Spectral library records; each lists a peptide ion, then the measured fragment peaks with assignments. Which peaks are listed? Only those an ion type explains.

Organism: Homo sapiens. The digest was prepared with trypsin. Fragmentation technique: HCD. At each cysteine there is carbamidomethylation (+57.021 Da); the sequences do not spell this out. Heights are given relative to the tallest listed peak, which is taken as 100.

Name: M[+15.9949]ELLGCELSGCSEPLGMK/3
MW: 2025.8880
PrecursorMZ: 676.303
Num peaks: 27
147.113 6 y1
173.130 4 internal LS-CO
183.149 5 internal PL-CO
201.124 4 internal LS
211.143 3 internal PL
218.060 10 internal GC
249.090 4 a2
259.074 4 b2-H2O
268.165 5 internal PLG
277.085 28 b2
278.154 4 y2
305.090 6 internal SGC
326.170 5 b3-CH4SO
335.175 20 y3
347.101 5 internal GCE
390.167 44 b3
461.212 9 y8 2+
503.254 21 b4
545.313 100 y5
560.277 9 b5
720.307 19 b6
761.386 40 y7
785.352 6 b7-CH4SO
849.349 52 b7
921.414 33 y8
978.438 57 y9
1065.470 64 y10
Est. probability: 99%